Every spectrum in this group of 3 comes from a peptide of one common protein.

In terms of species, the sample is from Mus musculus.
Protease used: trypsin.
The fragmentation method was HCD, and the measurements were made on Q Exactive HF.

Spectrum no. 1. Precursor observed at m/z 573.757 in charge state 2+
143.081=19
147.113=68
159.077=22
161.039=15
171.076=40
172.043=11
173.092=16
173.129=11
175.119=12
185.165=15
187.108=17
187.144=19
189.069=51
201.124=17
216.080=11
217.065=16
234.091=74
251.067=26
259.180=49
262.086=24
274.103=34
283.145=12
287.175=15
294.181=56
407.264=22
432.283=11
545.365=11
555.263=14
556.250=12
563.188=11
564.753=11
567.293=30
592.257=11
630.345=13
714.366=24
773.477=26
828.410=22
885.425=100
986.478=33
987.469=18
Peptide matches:
1. C(+57.02)TGNFC(+57.02)LFK: 0.99
Fragment ions:
ion	m/z
y1	147.11
int(TG)	159.08
a2	234.09
b2	262.09
y2	294.18
y3	407.26
b5-NH3	563.19
parent-H2O++	564.75
y4	567.29
y5	714.37
y6	828.41
y7	885.43
y8	986.48

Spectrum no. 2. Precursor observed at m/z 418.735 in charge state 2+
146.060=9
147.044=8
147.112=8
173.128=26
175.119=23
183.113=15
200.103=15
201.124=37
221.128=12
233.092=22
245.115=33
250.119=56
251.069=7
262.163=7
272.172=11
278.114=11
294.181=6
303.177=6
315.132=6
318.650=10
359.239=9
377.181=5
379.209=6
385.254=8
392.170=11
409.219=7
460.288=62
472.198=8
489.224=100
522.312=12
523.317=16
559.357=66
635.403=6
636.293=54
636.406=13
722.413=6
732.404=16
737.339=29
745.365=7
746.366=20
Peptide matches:
1. NYVTAIR: 0.98
Fragment ions:
ion	m/z
y1	175.12
a2	250.12
b2	278.11
y3	359.24
b3	377.18
y4	460.29
y5	559.36
y6	722.41

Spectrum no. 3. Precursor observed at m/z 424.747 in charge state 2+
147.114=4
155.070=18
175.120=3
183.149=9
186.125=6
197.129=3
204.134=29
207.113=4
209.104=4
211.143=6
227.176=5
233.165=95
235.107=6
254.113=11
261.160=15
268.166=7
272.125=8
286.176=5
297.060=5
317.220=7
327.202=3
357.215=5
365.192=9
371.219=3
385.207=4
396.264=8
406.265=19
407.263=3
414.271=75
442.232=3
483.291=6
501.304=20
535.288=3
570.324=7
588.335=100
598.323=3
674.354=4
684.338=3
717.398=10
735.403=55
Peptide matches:
1. LFSSPLGK: 0.99
Fragment ions:
ion	m/z
y1	147.11
int(PL-CO)	183.15
y2-H2O	186.13
y2	204.13
int(FS-CO)	207.11
int(PL)	211.14
a2	233.17
int(FS)	235.11
int(SSP-H2O)	254.11
b2	261.16
int(PLG)	268.17
int(SSP)	272.13
y3	317.22
int(SSPL)	385.21
y4	414.27
y5-H2O	483.29
y5	501.30
y6-H2O	570.32
y6	588.34
y7-H2O	717.40
y7	735.40

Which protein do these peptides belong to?
Serotransferrin (Tf, Q921I1).

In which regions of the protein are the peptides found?
LFSSPLGK (303-310), NYVTAIR (337-343), CTGNFCLFK (633-641).

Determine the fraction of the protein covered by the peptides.
Of the 697 residues in the protein, the peptides cover 24, or 3%.